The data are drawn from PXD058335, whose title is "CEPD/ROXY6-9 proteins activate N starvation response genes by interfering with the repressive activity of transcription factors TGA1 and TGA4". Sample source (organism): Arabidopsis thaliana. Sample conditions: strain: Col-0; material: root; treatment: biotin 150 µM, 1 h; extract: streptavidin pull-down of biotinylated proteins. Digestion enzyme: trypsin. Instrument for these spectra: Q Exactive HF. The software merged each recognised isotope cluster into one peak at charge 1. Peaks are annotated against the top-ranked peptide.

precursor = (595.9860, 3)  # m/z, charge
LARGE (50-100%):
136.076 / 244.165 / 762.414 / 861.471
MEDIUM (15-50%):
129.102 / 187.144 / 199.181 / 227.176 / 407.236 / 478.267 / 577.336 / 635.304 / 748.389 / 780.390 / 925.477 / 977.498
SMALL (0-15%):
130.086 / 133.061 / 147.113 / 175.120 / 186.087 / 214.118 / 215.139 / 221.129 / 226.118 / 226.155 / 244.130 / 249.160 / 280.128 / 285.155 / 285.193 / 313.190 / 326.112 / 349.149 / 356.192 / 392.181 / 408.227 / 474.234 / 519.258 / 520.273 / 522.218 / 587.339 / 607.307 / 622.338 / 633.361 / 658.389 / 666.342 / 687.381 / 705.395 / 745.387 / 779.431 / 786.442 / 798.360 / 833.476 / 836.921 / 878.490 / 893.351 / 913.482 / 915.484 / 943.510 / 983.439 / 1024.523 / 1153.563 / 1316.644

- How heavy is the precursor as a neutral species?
  The m/z less the proton mass (1.00728), all multiplied by 3, is 1784.936 Da.

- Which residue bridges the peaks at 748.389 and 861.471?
  The gap amounts to 113.082; the matching residue is leucine or isoleucine (L/I) at residue mass 113.084.

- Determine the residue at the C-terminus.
  Lysine, K.

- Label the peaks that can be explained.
  147.11 y1 +K | 244.17 y2 +P | 478.27 y4 +AY | 577.34 y5 +V | 705.40 y6 +Q | 762.41 y7 +G | 925.48 y8 +Y | 1316.64 y11 +YDL | 780.39 y13^2+ +DK | 227.18 b2 +LI | 633.36 b5 +DKY | 748.39 b6 +D | 861.47 b7 +L | 129.10 y1-H2O | 130.09 y1-NH3 | 226.16 y2-H2O | 745.39 y7-NH3 | 199.18 a2 | 833.48 a7 | 186.09 int GQ | 244.13 int DK | 285.16 int GQV | 349.15 int YGQ | 356.19 int GQVA | 392.18 int YDL | 520.27 int IDKY | 522.22 int DKYD | 136.08 immonium Y

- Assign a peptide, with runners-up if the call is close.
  {"LIDKYDLYGQVAYPK": "very strong, 99%"}

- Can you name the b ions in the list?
  b2, b5, b6 and b7.

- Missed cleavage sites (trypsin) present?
  1, after K4.

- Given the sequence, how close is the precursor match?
  Taking 595.9856 as the calculated m/z, the error equals +0.7 ppm.

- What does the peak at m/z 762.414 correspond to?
  You are looking at y7 at m/z 762.414, which corresponds to the last 7 residues (GQVAYPK), charge 1+.